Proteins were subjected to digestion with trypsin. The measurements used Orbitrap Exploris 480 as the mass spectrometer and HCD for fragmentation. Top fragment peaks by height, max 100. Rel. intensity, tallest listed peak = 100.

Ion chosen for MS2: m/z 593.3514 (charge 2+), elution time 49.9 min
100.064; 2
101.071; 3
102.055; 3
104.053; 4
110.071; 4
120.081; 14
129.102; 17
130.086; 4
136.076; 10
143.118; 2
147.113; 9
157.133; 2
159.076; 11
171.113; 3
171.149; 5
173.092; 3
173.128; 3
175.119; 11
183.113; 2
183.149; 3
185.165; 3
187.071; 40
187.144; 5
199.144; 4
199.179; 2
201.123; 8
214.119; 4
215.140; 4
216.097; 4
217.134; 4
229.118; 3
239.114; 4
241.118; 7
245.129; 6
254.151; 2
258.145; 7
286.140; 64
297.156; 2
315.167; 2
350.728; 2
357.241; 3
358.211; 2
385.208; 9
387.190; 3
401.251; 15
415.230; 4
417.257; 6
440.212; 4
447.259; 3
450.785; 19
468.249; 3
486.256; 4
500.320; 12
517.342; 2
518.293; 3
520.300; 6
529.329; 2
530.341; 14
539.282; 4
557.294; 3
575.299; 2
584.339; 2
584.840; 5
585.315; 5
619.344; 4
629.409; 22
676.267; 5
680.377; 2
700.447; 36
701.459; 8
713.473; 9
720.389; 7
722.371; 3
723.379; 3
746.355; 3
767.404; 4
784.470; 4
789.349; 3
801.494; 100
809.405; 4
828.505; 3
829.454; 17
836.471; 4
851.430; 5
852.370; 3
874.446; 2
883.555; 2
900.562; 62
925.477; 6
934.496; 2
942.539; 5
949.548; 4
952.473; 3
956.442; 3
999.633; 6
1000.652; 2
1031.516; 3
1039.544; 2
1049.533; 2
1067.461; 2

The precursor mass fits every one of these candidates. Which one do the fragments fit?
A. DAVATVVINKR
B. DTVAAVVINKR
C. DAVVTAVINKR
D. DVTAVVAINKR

Candidate C. Counting the matched b and y ions gives 11 for A, 6 for B, 17 for C and 8 for D.

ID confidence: secure
Matched peaks: 143.118 [internal-AV-28], 159.076 [a2], 171.113 [internal-AV], 171.149 [internal-VV-28], 173.092 [internal-TA], 173.128 [internal-VT-28], 175.119 [y1], 183.113 [internal-VT-18], 187.071 [b2], 199.144 [internal-VV], 201.123 [internal-VT], 258.145 [a3], 286.140 [b3], 350.728 [y6^2], 385.208 [b4], 401.251 [y7^2], 417.257 [y3], 450.785 [y8^2], 468.249 [b5-18], 486.256 [b5], 500.320 [y9^2], 530.341 [y4], 539.282 [b6-18], 557.294 [b6], 584.840 [precursor-17^2], 629.409 [y5], 700.447 [y6], 784.470 [y7-17], 801.494 [y7], 900.562 [y8], 999.633 [y9]